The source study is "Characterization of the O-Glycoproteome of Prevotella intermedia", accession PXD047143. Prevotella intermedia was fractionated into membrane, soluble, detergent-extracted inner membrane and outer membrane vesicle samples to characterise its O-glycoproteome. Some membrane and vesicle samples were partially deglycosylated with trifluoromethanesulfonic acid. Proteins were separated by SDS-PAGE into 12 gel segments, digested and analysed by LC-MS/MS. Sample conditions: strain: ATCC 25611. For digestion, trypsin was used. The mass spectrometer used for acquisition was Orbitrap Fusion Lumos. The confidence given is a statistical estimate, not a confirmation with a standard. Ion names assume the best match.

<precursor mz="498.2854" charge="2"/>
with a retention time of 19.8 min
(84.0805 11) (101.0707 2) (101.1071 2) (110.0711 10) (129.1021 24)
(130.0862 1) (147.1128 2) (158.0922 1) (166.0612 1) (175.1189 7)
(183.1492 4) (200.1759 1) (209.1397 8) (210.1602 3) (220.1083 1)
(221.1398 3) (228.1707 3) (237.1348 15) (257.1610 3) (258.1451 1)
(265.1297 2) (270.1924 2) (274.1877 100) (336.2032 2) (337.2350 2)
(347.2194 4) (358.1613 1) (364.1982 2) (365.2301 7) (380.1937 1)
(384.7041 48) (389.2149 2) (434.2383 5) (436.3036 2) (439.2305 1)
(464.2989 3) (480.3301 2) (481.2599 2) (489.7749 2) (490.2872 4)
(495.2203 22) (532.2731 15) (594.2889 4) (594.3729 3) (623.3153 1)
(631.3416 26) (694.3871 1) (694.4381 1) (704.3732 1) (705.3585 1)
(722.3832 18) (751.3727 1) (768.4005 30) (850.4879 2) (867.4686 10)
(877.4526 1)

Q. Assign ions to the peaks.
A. y1 (175.1189), y2 (274.1877), y3 (389.2149), y7 (867.4686), y7^2 (434.2383), b6 (722.3832), y1-NH3 (158.0922), y2-NH3 (257.1610), b6-H2O (704.3732), b6-NH3 (705.3585), a1 (101.1071), a6 (694.3871), precursor-NH3^2 (489.7749), immonium K-NH3 (84.0805)

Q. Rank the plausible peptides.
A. KAFFIDVR
Match probability: 98%

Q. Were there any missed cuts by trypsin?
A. Uncut after K1; total 1.